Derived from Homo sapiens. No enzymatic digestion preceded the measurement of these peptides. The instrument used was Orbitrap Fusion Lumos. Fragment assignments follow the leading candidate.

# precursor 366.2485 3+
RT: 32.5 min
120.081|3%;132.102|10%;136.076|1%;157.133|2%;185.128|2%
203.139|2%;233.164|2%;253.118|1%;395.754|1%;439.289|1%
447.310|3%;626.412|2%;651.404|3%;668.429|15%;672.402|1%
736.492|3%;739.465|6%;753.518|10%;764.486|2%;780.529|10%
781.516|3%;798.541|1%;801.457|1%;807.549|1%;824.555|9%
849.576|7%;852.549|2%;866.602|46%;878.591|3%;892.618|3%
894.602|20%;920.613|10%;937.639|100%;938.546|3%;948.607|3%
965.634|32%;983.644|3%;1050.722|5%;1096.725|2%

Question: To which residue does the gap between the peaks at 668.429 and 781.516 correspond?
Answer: The residue mass of leucine or isoleucine (L/I) is 113.084, which matches the gap of 113.087.

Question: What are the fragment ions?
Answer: y1 at 132.102, y2 at 203.139, b5 at 668.429, b6 at 781.516, b7 at 894.602, b8 at 965.634, y2-18 at 185.128, b5-17 at 651.404, b6-17 at 764.486, b7-17^2+ at 439.289, b8-17 at 948.607, a6 at 753.518, a7 at 866.602, a8 at 937.639, parent at 1096.725

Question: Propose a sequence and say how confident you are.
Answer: RINKRILAL
Assignment confidence: 99%

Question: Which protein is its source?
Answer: Moesin (MSN, P26038), residues 275 to 283; the same sequence is also encoded elsewhere (other genes: 1).

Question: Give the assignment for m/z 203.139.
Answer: m/z 203.139 = y2; the last 2 residues (AL), charge 1+.

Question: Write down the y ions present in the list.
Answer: y1 and y2.

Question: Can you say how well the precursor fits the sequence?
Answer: The calculated value is m/z 366.2486, and the resulting error is -0.3 ppm.